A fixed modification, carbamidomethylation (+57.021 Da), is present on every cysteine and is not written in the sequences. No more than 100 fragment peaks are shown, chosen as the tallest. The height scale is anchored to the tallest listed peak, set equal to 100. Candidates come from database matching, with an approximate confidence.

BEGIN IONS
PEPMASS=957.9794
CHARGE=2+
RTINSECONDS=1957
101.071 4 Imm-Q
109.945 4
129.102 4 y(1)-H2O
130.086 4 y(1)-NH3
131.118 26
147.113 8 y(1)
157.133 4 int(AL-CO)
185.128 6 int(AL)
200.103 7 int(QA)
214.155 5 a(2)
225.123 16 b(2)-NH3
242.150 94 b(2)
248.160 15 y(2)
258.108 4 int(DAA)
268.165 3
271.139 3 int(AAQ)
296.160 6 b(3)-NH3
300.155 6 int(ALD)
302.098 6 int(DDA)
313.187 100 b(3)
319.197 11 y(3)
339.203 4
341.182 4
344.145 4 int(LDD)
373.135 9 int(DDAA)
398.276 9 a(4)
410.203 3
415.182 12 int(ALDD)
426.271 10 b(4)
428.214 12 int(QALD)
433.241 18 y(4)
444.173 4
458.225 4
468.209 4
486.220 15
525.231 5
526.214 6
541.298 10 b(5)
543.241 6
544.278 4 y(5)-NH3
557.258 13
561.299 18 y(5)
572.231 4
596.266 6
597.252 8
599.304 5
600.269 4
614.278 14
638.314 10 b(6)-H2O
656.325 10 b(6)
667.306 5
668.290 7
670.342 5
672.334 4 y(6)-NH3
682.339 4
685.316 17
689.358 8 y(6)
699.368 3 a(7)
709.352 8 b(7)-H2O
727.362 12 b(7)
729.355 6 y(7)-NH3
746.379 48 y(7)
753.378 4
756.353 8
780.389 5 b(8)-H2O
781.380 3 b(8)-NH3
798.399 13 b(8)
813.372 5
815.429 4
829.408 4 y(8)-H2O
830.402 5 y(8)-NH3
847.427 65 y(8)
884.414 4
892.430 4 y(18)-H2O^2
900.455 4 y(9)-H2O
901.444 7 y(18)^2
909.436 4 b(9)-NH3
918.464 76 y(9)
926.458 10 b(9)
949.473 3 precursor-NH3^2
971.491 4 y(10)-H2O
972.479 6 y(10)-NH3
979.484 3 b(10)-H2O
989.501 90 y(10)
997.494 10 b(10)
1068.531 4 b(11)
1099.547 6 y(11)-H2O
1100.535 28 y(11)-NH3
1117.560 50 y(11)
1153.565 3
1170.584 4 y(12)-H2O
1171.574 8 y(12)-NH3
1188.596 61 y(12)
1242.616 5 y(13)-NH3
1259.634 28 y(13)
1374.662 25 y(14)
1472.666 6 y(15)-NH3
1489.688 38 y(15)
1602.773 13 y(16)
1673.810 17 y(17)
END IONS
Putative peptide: LQALDDAAQAATGQQNATK
Conf.: 0.99
Mods: none; Precursor mass error: -0.0 ppm; Bond coverage: 18 of 18; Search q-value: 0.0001; Observed mass: 1913.944 Da; Order not fixed by the main ion series: none

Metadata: Peptides were produced with trypsin as the protease. The fragmentation method was HCD, and the measurements were made on Orbitrap Exploris 480.